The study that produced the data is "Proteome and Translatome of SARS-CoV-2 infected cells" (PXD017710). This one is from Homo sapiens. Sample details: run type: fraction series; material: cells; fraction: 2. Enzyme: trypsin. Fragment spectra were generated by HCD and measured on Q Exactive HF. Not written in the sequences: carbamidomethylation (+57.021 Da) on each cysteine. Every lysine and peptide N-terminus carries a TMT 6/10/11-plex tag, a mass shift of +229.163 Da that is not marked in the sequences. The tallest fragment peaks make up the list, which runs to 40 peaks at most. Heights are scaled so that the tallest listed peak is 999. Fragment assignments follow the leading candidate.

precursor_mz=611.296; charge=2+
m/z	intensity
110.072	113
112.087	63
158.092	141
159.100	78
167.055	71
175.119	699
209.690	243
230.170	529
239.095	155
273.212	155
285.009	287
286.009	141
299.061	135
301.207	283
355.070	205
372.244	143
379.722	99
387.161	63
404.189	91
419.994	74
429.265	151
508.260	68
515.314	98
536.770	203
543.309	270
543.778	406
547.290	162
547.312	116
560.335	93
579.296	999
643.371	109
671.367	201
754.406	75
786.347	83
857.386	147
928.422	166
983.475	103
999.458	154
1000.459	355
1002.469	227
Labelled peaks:
mz,ion
175.119,y1
404.189,y3
301.207,b1
372.244,b2
429.265,b3
543.309,b4
671.367,b5
158.092,y1-NH3
387.161,y3-NH3
786.347,y7-CH4SO
857.386,y8-CH4SO
754.406,b6-CH4SO
983.475,b8-CH4SO
273.212,a1
515.314,a4
643.371,a5
579.296,parent-CH4SO^2+
112.087,immonium R-NH3
230.170,whole tag
Suggested sequence: AAGNQM[Oxidation]NDR
Confidence: almost certain, 99%
Share of listed intensity explained: 55%
Bond coverage: 7 of 8
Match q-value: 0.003
Protein match: Transport and Golgi organization protein 1 homolog (MIA3, Q5JRA6)
Taxon: Homo sapiens
Order not shown by the fragments: N7-D8